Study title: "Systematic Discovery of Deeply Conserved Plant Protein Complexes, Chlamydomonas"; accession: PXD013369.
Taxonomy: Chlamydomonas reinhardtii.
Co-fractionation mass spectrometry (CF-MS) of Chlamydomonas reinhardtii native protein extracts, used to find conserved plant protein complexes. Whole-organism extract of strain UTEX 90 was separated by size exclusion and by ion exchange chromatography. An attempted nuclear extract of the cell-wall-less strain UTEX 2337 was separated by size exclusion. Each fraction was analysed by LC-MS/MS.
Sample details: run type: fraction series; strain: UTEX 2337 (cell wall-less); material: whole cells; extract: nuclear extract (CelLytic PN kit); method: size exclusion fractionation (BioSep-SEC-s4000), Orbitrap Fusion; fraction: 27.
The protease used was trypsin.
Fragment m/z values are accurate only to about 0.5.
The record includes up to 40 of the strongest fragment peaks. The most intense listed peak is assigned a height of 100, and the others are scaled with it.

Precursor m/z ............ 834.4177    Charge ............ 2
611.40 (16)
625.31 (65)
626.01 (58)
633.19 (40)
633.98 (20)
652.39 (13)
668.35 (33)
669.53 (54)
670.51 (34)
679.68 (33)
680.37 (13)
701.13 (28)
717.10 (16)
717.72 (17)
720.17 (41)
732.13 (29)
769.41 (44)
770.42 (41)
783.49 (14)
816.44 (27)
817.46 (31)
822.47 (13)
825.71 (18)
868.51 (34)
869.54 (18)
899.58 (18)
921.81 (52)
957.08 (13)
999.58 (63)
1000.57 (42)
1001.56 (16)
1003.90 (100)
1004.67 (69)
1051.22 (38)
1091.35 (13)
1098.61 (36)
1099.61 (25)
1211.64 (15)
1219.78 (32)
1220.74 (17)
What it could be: {"NDVGALVMVTGGHNAGR": "secure, 99%"}
Modified residues: none
Molecular formula: C68H114N24O23S
Calculated monoisotopic mass: 1666.8209 Da
Matched intensity: 34%
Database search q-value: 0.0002
Order not fixed by the main ion series: N1-D2, V3-A5, G12-R17
Fragment annotation: 611.40 y6 | 652.39 b7-NH3 | 668.35 y7 | 669.53 b7 | 720.17 y15++ | 769.41 y8 | 783.49 b8-NH3 | 825.71 parent-H2O++ | 868.51 y9 | 869.54 y9 13C | 899.58 b9 | 999.58 y10 | 1098.61 y11 | 1099.61 y11 13C | 1211.64 y12